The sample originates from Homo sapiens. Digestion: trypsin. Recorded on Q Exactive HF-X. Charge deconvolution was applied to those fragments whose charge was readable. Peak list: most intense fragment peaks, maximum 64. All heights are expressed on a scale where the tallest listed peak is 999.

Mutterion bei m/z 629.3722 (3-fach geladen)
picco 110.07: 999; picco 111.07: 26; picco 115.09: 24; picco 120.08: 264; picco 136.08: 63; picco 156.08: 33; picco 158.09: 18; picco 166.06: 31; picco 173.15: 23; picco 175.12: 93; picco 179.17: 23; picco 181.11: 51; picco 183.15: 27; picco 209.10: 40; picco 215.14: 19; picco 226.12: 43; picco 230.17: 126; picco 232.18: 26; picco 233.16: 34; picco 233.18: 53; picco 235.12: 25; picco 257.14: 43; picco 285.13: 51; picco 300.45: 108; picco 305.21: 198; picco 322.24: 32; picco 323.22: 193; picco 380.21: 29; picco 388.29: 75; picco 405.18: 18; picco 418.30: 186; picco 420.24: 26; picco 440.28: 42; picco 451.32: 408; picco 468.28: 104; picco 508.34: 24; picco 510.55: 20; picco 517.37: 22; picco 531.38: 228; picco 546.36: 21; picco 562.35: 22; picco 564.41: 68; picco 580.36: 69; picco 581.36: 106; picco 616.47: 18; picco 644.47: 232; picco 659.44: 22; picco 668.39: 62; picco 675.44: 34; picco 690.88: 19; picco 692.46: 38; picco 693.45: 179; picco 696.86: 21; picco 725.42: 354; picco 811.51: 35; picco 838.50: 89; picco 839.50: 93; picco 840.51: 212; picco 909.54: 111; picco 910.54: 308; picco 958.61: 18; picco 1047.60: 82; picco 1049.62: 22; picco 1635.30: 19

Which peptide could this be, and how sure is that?
[TMTpro]-YLSGIAHFLEK[TMTpro]
Match confidence: 99%

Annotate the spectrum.
451.32 y1; 580.36 y2; 693.45 y3; 840.51 y4; 468.28 b1; 581.36 b2; 668.39 b3; 725.42 b4; 838.50 b5; 909.54 b6; 562.35 y2-H2O; 675.44 y3-H2O; 440.28 a1; 181.11 internal AH-CO; 209.10 internal AH; 257.14 internal HF-CO; 285.13 internal HF; 110.07 imm. H; 120.08 imm. F; 136.08 imm. Y; 305.21 intact tag; 839.50 b5 iso1

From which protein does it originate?
Mitochondrial-processing peptidase subunit alpha (PMPCA, Q10713), residues 104 to 114.